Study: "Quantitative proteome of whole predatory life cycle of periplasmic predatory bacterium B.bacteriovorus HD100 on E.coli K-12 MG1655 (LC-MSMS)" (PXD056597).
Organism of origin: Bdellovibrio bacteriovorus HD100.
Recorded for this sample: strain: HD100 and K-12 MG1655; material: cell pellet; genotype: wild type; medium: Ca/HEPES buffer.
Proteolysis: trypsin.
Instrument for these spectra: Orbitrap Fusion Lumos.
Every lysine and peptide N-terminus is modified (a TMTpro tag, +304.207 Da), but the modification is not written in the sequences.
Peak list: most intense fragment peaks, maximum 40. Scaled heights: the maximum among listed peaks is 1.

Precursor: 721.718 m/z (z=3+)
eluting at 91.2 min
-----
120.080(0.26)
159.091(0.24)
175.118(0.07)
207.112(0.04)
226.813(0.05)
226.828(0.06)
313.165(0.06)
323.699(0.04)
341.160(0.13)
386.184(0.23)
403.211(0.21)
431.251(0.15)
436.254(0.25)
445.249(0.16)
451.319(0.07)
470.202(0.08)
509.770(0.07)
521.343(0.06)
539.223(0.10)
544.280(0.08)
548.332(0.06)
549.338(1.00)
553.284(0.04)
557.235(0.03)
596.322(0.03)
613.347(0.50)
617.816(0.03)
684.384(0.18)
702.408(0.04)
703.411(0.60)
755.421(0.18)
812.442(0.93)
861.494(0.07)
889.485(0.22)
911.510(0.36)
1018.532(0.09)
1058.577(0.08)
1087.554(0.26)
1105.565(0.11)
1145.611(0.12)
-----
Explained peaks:
549.34 → b2
812.44 → y8
703.41 → b4
613.35 → y5
911.51 → y9
1087.55 → b7-H2O
120.08 → Imm-F
436.25 → b1
159.09 → Imm-W
386.18 → y3-NH3
889.49 → b5
403.21 → y3
684.38 → y6
755.42 → y7
341.16 → int. PGW
1145.61 → y11
1105.57 → b7
1018.53 → b6
470.20 → int. PGWE
1058.58 → y10
861.49 → a5
175.12 → y1
521.34 → a2
557.24 → int. PGWES
596.32 → y5-NH3
Suggested sequence: MLPGWESFVGAAPIPMR [0.99]
Modified residues: only the fixed ones
Backbone bonds with an ion: 13 of 16
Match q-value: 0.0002
Taxon: Bdellovibrio bacteriovorus
Precursor neutral mass: 2162.132 Da
Order taken from the database: P3-G4, P13-I14, P15-M16